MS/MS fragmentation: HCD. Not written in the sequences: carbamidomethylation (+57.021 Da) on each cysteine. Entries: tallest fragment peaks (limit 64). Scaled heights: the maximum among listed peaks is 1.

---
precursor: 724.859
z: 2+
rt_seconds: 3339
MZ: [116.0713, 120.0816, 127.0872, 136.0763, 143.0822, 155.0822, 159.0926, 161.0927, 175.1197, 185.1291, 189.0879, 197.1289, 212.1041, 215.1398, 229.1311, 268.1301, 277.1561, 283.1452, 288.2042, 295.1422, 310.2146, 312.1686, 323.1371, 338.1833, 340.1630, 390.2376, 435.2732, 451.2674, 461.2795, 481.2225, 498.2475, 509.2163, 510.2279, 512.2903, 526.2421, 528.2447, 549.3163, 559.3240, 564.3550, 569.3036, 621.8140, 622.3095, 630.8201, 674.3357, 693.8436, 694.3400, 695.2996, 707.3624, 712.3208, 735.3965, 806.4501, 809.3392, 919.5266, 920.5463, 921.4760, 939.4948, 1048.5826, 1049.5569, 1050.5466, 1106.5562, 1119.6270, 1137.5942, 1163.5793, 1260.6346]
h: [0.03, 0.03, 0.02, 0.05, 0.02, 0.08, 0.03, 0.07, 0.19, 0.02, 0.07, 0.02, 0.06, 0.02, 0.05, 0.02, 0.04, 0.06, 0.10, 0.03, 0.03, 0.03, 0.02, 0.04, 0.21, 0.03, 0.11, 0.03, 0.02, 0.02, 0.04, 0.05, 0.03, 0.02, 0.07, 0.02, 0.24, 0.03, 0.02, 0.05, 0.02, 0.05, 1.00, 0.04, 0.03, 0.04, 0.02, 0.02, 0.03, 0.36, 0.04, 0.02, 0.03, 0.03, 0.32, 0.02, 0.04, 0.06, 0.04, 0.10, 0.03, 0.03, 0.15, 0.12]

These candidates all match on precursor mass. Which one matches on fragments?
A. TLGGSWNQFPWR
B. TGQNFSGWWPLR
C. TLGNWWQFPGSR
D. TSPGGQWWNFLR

TSPGGQWWNFLR, option D.

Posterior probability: 0.99
Matched peaks:
175.1197  y1
288.2042  y2
435.2732  y3
549.3163  y4
735.3965  y5
921.4760  y6
1106.5562  y8
1163.5793  y9
1260.6346  y10
630.8201  y10^2+
674.3357  y11^2+
189.0879  b2
528.2447  b6
622.3095  y10-NH3^2+
268.1301  b3-H2O
510.2279  b6-H2O
161.0927  a2
127.0872  int(PG-CO)
155.0822  int(PG)
212.1041  int(PGG)
340.1630  int(PGGQ)
526.2421  int(PGGQW)
712.3208  int(PGGQWW)
120.0816  Imm-F
159.0926  Imm-W